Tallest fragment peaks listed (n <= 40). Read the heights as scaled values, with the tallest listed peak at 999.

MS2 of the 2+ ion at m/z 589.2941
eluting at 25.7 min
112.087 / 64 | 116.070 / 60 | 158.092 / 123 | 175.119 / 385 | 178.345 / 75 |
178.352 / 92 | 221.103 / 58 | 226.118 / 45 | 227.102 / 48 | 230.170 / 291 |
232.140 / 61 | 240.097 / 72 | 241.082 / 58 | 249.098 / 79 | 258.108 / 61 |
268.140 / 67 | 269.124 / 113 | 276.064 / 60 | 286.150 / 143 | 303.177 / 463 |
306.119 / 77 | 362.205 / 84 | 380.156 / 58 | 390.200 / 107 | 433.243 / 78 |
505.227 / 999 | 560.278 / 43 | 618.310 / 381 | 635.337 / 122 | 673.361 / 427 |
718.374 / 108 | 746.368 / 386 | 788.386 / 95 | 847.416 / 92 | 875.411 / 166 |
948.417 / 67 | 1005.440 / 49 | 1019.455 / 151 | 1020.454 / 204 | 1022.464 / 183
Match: [+229.1629]-C[+57.0215]DLQEQR
How sure: 0.99
Calculated monoisotopic mass: 1176.5760 Da
Precursor error: -2.0 ppm
Share of listed intensity explained: 71%
Bond coverage: 6 of 6
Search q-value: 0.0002
Stretches of unproven order: none
Interpreted peaks:
112.087 / 64 immonium R-NH3 | 116.070 / 60 unknown | 158.092 / 123 y1-NH3 | 175.119 / 385 y1 | 178.345 / 75 unknown |
178.352 / 92 unknown | 221.103 / 58 unknown | 226.118 / 45 unknown | 227.102 / 48 unknown | 230.170 / 291 cleaved tag |
232.140 / 61 unknown | 240.097 / 72 internal-QE-H2O | 241.082 / 58 unknown | 249.098 / 79 unknown | 258.108 / 61 internal-QE |
268.140 / 67 unknown | 269.124 / 113 unknown | 276.064 / 60 unknown | 286.150 / 143 y2-NH3 | 303.177 / 463 y2 |
306.119 / 77 unknown | 362.205 / 84 a1 | 380.156 / 58 unknown | 390.200 / 107 b1 | 433.243 / 78 unknown |
505.227 / 999 b2 | 560.278 / 43 y4 | 618.310 / 381 b3 | 635.337 / 122 unknown | 673.361 / 427 y5 |
718.374 / 108 a4 | 746.368 / 386 b4 | 788.386 / 95 y6 | 847.416 / 92 a5 | 875.411 / 166 b5 |
948.417 / 67 unknown | 1005.440 / 49 unknown | 1019.455 / 151 unknown | 1020.454 / 204 unknown | 1022.464 / 183 unknown

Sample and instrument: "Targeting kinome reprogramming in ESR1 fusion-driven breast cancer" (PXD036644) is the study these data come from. The study's record names Homo sapiens and Mus musculus. Sample conditions: material: patient-derived xenograft tumor; clinical group: ER-positive breast cancer; fraction: 05. Digestion of the proteins employed trypsin. The peptide ions were fragmented by HCD; the mass spectrometer was LTQ Orbitrap.